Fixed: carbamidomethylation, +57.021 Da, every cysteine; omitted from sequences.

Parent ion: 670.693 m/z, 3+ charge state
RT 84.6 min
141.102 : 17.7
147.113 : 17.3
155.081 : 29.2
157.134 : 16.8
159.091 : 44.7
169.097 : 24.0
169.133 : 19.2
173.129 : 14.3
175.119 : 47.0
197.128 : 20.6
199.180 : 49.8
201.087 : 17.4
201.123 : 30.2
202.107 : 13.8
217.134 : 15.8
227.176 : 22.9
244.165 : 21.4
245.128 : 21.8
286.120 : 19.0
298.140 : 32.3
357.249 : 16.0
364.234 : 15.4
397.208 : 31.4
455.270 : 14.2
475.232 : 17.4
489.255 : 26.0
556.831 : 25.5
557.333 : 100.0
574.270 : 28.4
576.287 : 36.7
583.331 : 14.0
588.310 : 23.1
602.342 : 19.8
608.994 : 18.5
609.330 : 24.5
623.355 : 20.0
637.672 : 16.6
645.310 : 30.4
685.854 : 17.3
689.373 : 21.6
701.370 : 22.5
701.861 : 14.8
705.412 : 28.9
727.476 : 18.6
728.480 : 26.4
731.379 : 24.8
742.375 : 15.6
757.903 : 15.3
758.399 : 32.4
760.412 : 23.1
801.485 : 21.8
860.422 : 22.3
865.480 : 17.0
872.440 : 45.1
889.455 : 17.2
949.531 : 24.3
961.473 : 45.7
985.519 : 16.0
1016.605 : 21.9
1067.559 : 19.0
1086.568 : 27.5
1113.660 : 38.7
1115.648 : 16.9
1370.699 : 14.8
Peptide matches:
1. VPAEVLSEVTLNLAHFDR: very high
Modified residues: none
Formula: C90H144N24O28
From protein: Aquarius intron-binding protein similar to aquarius (Aqr, D7FMQ9)
Organism: Ectocarpus siliculosus
Assignments:
141.102 : 17.7 unassigned
147.113 : 17.3 unassigned
155.081 : 29.2 unassigned
157.134 : 16.8 unassigned
159.091 : 44.7 unassigned
169.097 : 24.0 unassigned
169.133 : 19.2 a2
173.129 : 14.3 unassigned
175.119 : 47.0 y1
197.128 : 20.6 b2
199.180 : 49.8 unassigned
201.087 : 17.4 unassigned
201.123 : 30.2 unassigned
202.107 : 13.8 unassigned
217.134 : 15.8 unassigned
227.176 : 22.9 unassigned
244.165 : 21.4 unassigned
245.128 : 21.8 unassigned
286.120 : 19.0 unassigned
298.140 : 32.3 internal PAE
357.249 : 16.0 unassigned
364.234 : 15.4 unassigned
397.208 : 31.4 b4
455.270 : 14.2 unassigned
475.232 : 17.4 unassigned
489.255 : 26.0 unassigned
556.831 : 25.5 unassigned
557.333 : 100.0 unassigned
574.270 : 28.4 y4
576.287 : 36.7 unassigned
583.331 : 14.0 unassigned
588.310 : 23.1 unassigned
602.342 : 19.8 unassigned
608.994 : 18.5 unassigned
609.330 : 24.5 unassigned
623.355 : 20.0 unassigned
637.672 : 16.6 y17^3+
645.310 : 30.4 y5
685.854 : 17.3 unassigned
689.373 : 21.6 unassigned
701.370 : 22.5 unassigned
701.861 : 14.8 unassigned
705.412 : 28.9 unassigned
727.476 : 18.6 unassigned
728.480 : 26.4 unassigned
731.379 : 24.8 unassigned
742.375 : 15.6 unassigned
757.903 : 15.3 y13^2+
758.399 : 32.4 y6
760.412 : 23.1 unassigned
801.485 : 21.8 unassigned
860.422 : 22.3 unassigned
865.480 : 17.0 unassigned
872.440 : 45.1 y7
889.455 : 17.2 unassigned
949.531 : 24.3 unassigned
961.473 : 45.7 unassigned
985.519 : 16.0 y8
1016.605 : 21.9 unassigned
1067.559 : 19.0 unassigned
1086.568 : 27.5 y9
1113.660 : 38.7 unassigned
1115.648 : 16.9 unassigned
1370.699 : 14.8 unassigned

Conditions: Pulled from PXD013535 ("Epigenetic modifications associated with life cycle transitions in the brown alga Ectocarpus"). Derived from Ectocarpus siliculosus. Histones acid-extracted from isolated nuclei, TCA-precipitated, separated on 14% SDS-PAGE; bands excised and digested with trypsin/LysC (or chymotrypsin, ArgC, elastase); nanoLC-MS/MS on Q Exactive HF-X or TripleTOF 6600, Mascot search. Proteins were cut into peptides with trypsin. Acquired on Q Exactive HF-X with HCD.